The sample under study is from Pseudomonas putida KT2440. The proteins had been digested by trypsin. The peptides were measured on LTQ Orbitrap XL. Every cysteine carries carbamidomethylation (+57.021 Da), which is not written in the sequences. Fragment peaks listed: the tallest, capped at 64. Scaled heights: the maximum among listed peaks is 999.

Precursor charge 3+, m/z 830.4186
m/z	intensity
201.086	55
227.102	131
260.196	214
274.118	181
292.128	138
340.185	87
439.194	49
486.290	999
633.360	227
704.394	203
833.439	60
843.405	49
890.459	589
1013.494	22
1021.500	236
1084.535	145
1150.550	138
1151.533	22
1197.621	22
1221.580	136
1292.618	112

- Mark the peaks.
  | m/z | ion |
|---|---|
| 201.086 | internal-AE |
| 227.102 | internal-PE |
| 260.196 | y_2 |
| 274.118 | b_3-H2O |
| 292.128 | b_3 |
| 340.185 | internal-PEL |
| 439.194 | b_4 |
| 486.290 | y_4 |
| 633.360 | y_5 |
| 704.394 | y_6 |
| 833.439 | y_7 |
| 843.405 | b_7 |
| 890.459 | y_8 |
| 1013.494 | b_9 |
| 1021.500 | y_9 |
| 1084.535 | b_10 |
| 1150.550 | y_10 |
| 1197.621 | b_11 |
| 1221.580 | y_11 |
| 1292.618 | y_12 |

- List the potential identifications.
  GSFFYQIVAALAAEMGEAFPELK
Confidence: high, 99%

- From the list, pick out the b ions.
  b3, b4, b7, b9, b10 and b11.

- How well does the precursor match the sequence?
  Calculated m/z 830.4189 implies an error of -0.3 ppm.

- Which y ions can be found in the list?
  y2, y4, y5, y6, y7, y8, y9, y10, y11 and y12.

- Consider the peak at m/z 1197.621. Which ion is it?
  That's b_11 at m/z 1197.621, in other words the first 11 residues (GSFFYQIVAAL), charge 1+.